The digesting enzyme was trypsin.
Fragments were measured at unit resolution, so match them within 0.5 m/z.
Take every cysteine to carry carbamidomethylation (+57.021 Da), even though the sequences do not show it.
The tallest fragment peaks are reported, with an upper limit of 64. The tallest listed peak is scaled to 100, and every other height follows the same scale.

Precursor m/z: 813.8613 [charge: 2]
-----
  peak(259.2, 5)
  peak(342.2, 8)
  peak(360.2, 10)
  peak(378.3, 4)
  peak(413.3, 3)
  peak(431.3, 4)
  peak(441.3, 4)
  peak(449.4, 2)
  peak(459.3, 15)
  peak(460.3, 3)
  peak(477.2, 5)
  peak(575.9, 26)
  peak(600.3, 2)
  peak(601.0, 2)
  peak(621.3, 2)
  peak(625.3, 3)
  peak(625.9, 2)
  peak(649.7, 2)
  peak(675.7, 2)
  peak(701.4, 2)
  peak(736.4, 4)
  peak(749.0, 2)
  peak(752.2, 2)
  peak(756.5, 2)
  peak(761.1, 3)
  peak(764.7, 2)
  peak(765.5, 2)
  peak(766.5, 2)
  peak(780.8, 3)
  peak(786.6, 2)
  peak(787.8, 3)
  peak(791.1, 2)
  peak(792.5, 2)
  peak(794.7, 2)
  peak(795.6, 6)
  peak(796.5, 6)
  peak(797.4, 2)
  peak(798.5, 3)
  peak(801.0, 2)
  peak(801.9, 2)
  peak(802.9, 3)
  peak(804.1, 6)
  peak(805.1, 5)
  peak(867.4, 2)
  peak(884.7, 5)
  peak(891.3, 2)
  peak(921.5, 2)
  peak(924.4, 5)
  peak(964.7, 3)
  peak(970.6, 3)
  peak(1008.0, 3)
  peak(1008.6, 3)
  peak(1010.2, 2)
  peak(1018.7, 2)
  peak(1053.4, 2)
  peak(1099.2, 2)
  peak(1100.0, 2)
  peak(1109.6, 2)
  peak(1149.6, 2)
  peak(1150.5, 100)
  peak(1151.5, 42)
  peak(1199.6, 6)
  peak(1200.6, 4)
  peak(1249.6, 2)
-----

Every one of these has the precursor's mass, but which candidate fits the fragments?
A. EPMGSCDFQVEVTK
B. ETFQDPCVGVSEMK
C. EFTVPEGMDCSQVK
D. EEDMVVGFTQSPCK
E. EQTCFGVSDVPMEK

EFTVPEGMDCSQVK, candidate C. Per candidate, the matched b and y ions number 3 for A, 5 for B, 14 for C, 5 for D and 2 for E.

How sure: confident
Fragment annotation: 259.2: b2-H2O+, 360.2: b3-H2O+, 378.3: b3+, 449.4: a4+, 459.3: b4-H2O+, 460.3: b4-H2O+ M+1, 477.2: b4+, 575.9: y10++, 621.3: y5+, 625.3: y11++, 736.4: y6+, 891.3: b8+, 924.4: y8+, 1053.4: y9+, 1150.5: y10+, 1151.5: y10+ M+1, 1249.6: y11+